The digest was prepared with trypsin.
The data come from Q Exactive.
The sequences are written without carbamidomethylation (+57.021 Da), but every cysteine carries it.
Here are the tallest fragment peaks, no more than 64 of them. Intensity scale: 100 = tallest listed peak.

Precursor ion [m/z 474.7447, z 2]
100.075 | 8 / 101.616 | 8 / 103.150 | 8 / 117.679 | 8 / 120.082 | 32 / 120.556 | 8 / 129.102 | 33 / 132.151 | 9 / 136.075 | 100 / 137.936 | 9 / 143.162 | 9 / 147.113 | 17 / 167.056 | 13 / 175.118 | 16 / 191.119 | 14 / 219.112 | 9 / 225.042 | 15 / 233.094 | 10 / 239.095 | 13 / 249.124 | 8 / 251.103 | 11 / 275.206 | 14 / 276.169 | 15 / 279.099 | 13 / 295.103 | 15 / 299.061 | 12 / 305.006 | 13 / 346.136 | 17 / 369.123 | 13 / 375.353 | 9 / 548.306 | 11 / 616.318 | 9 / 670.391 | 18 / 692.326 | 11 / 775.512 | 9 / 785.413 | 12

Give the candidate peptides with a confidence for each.
* YDTFFKK	fairly high

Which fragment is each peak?
120.082 is imm. F, 129.102 is y1-H2O, 136.075 is imm. Y, 147.113 is y1, 251.103 is a2, 275.206 is y2, 279.099 is b2, 670.391 is y5, 785.413 is y6

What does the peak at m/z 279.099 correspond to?
m/z 279.099 represents b2, namely the first 2 residues (YD), charge 1+.

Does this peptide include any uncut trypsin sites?
1 missed: after K6.

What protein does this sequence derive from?
Cyclopropane mycolic acid synthase 2 (cmaA2, P9WPB5), residues 162 to 168.